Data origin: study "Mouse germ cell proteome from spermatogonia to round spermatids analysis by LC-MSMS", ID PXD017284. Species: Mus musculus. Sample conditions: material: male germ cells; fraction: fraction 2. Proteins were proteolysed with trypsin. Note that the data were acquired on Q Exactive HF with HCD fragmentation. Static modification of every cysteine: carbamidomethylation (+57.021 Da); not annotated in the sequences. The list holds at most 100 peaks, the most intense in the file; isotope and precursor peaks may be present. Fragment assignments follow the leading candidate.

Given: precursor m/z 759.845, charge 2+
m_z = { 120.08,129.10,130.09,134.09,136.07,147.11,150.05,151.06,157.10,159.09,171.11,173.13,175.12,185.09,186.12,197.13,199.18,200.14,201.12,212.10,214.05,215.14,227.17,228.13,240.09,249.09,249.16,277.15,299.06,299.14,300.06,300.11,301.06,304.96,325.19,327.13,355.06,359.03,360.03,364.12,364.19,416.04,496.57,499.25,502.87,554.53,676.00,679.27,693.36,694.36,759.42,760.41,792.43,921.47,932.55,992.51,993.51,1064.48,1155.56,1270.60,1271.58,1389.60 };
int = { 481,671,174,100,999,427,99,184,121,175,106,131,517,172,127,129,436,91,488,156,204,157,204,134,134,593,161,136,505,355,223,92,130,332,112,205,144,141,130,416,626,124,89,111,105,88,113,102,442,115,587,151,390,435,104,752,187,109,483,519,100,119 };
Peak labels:
175.12 y1 +R
693.36 y6
792.43 y7 +V
921.47 y8 +E
992.51 y9 +A
1270.60 y11 +DY
249.09 b2 +TM[Oxidation]
364.12 b3 +D
185.09 b2-CH4SO
120.08 imm F
136.07 imm Y
993.51 y9 iso1
Candidate peptides:
  TM[Oxidation]DYAEVSNAFVR - 0.99
Chemical formula: C65H99N17O23S
Calculated monoisotopic mass: 1517.6820 Da
Cleavages seen: 7 of 12
Organism: Mus musculus
Stretches of unproven order: T1-M2, S8-V12